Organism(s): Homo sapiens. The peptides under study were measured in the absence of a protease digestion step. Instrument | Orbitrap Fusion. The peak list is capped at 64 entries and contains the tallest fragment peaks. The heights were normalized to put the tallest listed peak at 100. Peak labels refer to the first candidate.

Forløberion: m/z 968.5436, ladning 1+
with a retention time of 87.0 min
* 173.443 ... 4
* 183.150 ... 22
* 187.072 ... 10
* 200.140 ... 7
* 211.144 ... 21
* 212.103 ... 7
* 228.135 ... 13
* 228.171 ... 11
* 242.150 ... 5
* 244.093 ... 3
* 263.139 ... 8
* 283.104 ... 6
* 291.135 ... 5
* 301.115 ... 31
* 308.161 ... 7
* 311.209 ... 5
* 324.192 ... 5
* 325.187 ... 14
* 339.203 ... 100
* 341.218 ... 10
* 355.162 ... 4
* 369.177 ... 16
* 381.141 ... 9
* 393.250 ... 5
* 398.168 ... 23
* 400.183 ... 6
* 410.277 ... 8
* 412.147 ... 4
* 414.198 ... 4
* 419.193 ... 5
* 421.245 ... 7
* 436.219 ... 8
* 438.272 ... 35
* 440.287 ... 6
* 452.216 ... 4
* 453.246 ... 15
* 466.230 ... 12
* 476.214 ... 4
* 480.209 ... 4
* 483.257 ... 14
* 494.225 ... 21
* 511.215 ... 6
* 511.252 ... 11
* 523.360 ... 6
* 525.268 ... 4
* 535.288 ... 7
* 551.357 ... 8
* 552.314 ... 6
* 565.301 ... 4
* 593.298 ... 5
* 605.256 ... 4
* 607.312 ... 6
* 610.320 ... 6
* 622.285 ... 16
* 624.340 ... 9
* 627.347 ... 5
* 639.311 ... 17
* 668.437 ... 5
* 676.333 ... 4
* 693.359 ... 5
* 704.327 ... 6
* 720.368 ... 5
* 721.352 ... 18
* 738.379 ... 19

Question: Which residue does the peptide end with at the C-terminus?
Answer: Valine, V.

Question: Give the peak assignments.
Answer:
187.072 → b2
301.115 → b3
325.187 → internal-NPL
339.203 → internal-PLQ
341.218 → internal-LQV
381.141 → b4-NH3
398.168 → b4
438.272 → internal-PLQV
440.287 → y4-H2O
453.246 → internal-NPLQ
483.257 → a5
494.225 → b5-NH3
511.252 → b5
551.357 → internal-PLQVL
622.285 → b6-NH3
639.311 → b6
668.437 → y6
720.368 → b7-H2O
721.352 → b7-NH3
738.379 → b7

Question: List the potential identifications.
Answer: GENPLQVLV
Confidence: very high